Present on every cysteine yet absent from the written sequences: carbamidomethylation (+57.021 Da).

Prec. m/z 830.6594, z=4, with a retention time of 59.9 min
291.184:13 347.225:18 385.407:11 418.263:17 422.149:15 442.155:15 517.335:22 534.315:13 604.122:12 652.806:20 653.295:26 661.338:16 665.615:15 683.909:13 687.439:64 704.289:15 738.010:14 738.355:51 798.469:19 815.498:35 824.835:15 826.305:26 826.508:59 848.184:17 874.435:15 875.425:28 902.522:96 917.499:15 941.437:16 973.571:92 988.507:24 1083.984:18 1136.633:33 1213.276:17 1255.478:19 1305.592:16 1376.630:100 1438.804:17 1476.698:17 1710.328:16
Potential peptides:
#1 KHFSMMILSDDAVVCFNSTYASQGLVASIK (confidence 0.90)
Modifications: only the fixed ones | Chemical formula: C146H231N37O45S3 | Precursor error: -0.1 ppm | Share of listed intensity explained: 64% | Measured neutral mass: 3318.608 Da | Order taken from the database: K1-I7, S9-D11, V14-F16, N17-T19, G24-L25, S28-K30
Annotation:
291.184 13 none
347.225 18 y3
385.407 11 none
418.263 17 y4
422.149 15 internal-CFN
442.155 15 none
517.335 22 y5
534.315 13 none
604.122 12 none
652.806 20 none
653.295 26 b11^2
661.338 16 none
665.615 15 none
683.909 13 none
687.439 64 y7
704.289 15 none
738.010 14 none
738.355 51 b13^2
798.469 19 y8-NH3
815.498 35 y8
824.835 15 none
826.305 26 none
826.508 59 none
848.184 17 none
874.435 15 none
875.425 28 b7
902.522 96 y9
917.499 15 none
941.437 16 b16^2
973.571 92 y10
988.507 24 b8
1083.984 18 b19-NH3^2
1136.633 33 y11
1213.276 17 none
1255.478 19 none
1305.592 16 b11
1376.630 100 b12
1438.804 17 none
1476.698 17 none
1710.328 16 none

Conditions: Digestion enzyme: trypsin. Recorded on Q Exactive Plus.